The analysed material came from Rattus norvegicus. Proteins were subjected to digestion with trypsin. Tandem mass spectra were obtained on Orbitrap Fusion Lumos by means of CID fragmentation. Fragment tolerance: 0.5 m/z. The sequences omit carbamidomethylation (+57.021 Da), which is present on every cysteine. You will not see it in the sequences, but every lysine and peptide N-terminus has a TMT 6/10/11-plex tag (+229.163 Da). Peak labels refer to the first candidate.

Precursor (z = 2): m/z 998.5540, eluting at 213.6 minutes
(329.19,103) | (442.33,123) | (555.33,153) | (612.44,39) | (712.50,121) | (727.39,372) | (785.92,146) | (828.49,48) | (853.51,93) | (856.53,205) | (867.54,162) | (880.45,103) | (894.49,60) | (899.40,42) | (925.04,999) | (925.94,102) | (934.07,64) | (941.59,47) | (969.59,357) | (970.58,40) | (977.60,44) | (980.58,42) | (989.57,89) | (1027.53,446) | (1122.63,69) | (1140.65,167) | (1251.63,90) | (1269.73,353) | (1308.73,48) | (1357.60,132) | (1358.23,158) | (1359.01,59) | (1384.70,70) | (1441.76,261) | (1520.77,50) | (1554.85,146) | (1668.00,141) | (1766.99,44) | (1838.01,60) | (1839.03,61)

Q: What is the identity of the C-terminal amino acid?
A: The residue is glutamate (E).

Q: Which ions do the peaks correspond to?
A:
925.04,b(12)^2
1027.53,y(6)
727.39,b(5)
969.59,b(7)
1269.73,y(8)
1441.76,y(10)
856.53,b(6)
1140.65,y(7)
867.54,b(11)^2
555.33,b(3)
1554.85,y(11)
785.92,b(10)^2
1668.00,y(12)
442.33,b(2)
712.50,b(9)^2 or y(10)-18^2
329.19,b(1)
1251.63,y(8)-18
989.57,prec-18^2
1384.70,y(9)
1122.63,y(7)-18
828.49,a(6)
941.59,a(7)
970.58,b(7)+i
612.44,b(4)

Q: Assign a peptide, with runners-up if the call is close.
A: VILGDELPKFYDE
Assignment confidence: high, 99%
Alternatives: -

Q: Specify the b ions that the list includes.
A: b1, b2, b3, b4, b5, b6, b7, b10, b11 and b12.

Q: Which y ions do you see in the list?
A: y6, y7, y8, y9, y10, y11 and y12.

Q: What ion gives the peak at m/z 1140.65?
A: m/z 1140.65 is due to y(7), that is, the last 7 residues (LPKFYDE), charge 1+.